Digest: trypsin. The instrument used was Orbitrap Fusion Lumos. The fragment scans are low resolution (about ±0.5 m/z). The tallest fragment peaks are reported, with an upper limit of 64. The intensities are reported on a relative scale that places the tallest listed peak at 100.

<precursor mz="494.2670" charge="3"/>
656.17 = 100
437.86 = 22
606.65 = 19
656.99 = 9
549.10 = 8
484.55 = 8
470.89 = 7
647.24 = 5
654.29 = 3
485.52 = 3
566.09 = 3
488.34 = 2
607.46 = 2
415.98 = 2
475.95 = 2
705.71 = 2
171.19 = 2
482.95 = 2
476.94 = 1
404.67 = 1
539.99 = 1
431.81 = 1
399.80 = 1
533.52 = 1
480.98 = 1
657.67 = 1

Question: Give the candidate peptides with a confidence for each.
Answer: AVVDEHREELKR (very strong, 99%)

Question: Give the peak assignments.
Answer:
- 415.98: y6++
- 437.86: y10+++
- 470.89: y11+++
- 484.55: y7++
- 488.34: precursor-H2O+++
- 549.10: y8++
- 606.65: y9++
- 656.17: y10++

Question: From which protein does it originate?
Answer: CBS domain-containing protein (SELMODRAFT_101308, D8RT33), residues 186 to 197; number of other genes with the same peptide: 1.

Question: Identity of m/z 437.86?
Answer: The peak at m/z 437.86 is y10+++: the last 10 residues (VDEHREELKR), charge 3+.

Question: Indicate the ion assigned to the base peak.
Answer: m/z 656.17 is labelled y10++, which refers to the last 10 residues (VDEHREELKR), charge 2+.

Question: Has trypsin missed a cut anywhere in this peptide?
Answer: missed=2; after R7 and K11.